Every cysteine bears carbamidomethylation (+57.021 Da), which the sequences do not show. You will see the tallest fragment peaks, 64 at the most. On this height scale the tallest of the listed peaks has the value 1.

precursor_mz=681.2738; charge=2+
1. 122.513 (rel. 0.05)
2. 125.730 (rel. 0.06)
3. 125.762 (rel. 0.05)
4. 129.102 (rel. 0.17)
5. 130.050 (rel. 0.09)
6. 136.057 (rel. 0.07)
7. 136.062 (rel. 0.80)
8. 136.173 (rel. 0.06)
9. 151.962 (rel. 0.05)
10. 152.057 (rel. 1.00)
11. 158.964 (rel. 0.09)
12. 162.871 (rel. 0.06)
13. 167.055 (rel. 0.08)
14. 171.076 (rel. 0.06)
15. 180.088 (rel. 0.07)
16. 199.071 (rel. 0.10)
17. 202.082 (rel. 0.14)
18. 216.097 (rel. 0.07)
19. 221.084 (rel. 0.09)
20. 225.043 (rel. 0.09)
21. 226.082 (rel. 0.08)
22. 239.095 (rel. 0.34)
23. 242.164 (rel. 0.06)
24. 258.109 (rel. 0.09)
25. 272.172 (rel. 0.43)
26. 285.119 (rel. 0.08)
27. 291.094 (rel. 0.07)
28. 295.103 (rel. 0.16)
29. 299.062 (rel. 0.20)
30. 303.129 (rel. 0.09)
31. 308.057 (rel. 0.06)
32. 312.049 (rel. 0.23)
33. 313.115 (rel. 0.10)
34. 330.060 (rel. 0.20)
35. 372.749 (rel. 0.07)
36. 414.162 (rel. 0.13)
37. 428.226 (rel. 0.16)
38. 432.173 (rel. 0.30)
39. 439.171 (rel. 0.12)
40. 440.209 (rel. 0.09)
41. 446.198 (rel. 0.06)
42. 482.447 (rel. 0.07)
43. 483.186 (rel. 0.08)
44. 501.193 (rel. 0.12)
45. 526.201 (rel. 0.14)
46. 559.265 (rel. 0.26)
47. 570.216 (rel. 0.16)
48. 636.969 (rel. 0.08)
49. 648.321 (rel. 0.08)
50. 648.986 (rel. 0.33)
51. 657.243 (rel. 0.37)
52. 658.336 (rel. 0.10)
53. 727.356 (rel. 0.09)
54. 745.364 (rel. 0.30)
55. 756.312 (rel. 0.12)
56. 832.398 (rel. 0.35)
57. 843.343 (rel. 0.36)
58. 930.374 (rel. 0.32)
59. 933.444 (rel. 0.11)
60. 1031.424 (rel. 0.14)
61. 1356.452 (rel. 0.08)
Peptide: [+42.0106]-SSNTSSVMSS[+79.9663]PR (98%)
Formula: C49H85N16O25PS
Theoretical neutral mass: 1360.5330 Da
Precursor error: +0.0 ppm
Residues the ladder does not order: S2-N3, P11-R12
Interpreted peaks: 272.172 y2; 439.171 y3; 526.201 y4; 657.243 y5; 756.312 y6; 843.343 y7; 930.374 y8; 1031.424 y9; 130.050 b1; 432.173 b4; 428.226 y4-H3PO4; 559.265 y5-H3PO4; 658.336 y6-H3PO4; 745.364 y7-H3PO4; 832.398 y8-H3PO4; 933.444 y9-H3PO4; 199.071 b2-H2O; 313.115 b3-H2O; 414.162 b4-H2O; 501.193 b5-H2O; 303.129 a3; 202.082 internal-SN; 216.097 internal-NT

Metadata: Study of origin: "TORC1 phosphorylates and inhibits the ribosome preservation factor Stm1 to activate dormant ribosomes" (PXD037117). Organisms in this study: Saccharomyces cerevisiae and Homo sapiens. Conditions of this sample: extract: phosphopeptides (Fe(III)-IMAC enrichment). Measurements were performed with Orbitrap Fusion Lumos as the instrument.